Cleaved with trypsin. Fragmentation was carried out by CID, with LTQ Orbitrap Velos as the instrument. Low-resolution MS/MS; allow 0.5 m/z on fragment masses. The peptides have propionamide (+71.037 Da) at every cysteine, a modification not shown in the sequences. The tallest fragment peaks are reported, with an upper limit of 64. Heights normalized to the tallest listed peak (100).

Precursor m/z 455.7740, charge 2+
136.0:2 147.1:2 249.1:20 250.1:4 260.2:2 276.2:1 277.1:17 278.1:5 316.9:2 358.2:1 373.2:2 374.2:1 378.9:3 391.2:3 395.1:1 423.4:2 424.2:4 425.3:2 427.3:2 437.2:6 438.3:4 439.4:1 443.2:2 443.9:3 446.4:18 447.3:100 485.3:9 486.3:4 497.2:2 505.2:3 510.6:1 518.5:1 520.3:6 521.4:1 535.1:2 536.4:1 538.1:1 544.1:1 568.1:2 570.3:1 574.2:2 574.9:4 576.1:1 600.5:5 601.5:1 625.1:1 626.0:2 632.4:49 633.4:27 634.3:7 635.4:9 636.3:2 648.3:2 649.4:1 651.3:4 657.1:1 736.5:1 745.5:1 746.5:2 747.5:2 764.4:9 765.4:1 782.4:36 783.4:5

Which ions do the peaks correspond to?
y4 at 520.3, y5 +D at 635.4, y6 +F at 782.4, b3 +KFD at 391.2, b5 +FI at 651.3, b6 +I at 764.4, y4 isotope at 521.4, y5 isotope at 636.3, y6 isotope at 783.4

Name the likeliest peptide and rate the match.
KFDFIIK, probability 99%